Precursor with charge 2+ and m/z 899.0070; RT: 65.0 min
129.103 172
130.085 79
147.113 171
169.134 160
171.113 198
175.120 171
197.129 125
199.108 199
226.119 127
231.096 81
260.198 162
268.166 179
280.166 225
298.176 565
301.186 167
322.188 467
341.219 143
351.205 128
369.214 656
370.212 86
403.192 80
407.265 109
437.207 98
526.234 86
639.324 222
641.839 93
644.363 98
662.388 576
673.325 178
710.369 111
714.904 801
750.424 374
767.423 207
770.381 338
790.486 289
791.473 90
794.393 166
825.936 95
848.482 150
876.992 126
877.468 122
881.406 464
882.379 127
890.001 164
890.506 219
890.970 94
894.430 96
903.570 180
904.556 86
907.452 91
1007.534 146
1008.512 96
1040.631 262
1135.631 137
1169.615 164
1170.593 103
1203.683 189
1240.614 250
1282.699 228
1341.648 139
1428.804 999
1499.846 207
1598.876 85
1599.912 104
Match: TPVAPQYHLKPSAFLK (confidence 0.99)
PTMs: none; Formula: C86H133N21O21; Theoretical neutral mass: 1795.9985 Da; Precursor error: +0.5 ppm; Share of listed intensity explained: 64%; From protein: NHS-like protein 1 (NHSL1, Q5SYE7); Location: 1106-1121; Species: Homo sapiens; Neutral mass: 1795.999 Da
What each peak is: 129.103 [y1-H2O], 130.085 [y1-NH3], 147.113 [y1], 169.134 [internal PV-CO], 171.113 [a2], 197.129 [internal PV], 199.108 [b2], 226.119 [internal PQ], 260.198 [y2], 268.166 [internal PVA], 280.166 [b3-H2O], 298.176 [b3], 341.219 [a4], 351.205 [b4-H2O], 369.214 [b4], 407.265 [y3], 639.324 [internal PQYHL], 662.388 [y6], 714.904 [y12(2+)], 750.424 [y13(2+)], 767.423 [internal PQYHLK], 790.486 [y7], 848.482 [y15(2+)], 890.001 [precursor-H2O(2+)], 890.506 [precursor-NH3(2+)], 903.570 [y8], 1007.534 [b9], 1040.631 [y9], 1135.631 [b10], 1203.683 [y10], 1428.804 [y12], 1499.846 [y13]

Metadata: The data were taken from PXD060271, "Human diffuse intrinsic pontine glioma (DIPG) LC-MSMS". Origin (species): Homo sapiens. Recorded for this sample: material: cells; extract: anti-Flag immunoprecipitation. The digesting enzyme was trypsin. Instrument: Q Exactive HF, HCD.